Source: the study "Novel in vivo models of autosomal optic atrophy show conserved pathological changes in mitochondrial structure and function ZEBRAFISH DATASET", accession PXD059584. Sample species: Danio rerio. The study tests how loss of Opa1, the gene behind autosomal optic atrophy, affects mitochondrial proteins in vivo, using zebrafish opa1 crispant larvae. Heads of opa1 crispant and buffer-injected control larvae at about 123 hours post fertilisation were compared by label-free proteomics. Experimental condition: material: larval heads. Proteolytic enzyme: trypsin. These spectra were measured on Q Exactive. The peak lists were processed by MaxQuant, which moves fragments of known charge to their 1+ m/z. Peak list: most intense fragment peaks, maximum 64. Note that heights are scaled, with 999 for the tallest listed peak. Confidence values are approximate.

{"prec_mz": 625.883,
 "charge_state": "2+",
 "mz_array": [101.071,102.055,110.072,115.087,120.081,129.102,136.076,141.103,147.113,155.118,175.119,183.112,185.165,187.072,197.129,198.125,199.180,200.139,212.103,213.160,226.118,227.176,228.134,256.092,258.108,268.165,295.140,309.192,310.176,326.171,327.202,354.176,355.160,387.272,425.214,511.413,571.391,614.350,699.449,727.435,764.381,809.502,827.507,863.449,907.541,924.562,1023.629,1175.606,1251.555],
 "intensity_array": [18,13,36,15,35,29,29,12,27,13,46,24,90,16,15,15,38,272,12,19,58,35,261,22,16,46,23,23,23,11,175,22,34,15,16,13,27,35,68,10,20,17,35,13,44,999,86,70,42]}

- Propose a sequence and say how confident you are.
  NLVPQQALVIR (prob. 99%)

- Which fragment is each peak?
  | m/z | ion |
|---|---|
| 101.071 | immonium Q |
| 175.119 | y1 |
| 185.165 | internal-LV-CO |
| 197.129 | internal-VP |
| 198.125 | internal-PQ-CO |
| 200.139 | a2 |
| 213.160 | internal-LV |
| 226.118 | internal-PQ |
| 228.134 | b2 |
| 309.192 | b3-H2O |
| 310.176 | b3-NH3 |
| 327.202 | b3 |
| 354.176 | internal-PQQ |
| 387.272 | y3 |
| 425.214 | internal-PQQA |
| 571.391 | y5 |
| 699.449 | y6 |
| 827.507 | y7 |
| 907.541 | y8-NH3 |
| 924.562 | y8 |
| 1023.629 | y9 |

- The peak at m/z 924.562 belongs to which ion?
  Assignment for m/z 924.562: y8, i.e. the last 8 residues (PQQALVIR), charge 1+.

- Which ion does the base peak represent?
  The ion y8 gives the peak at m/z 924.562; it corresponds to the last 8 residues (PQQALVIR), charge 1+.

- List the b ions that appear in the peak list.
  b2 and b3.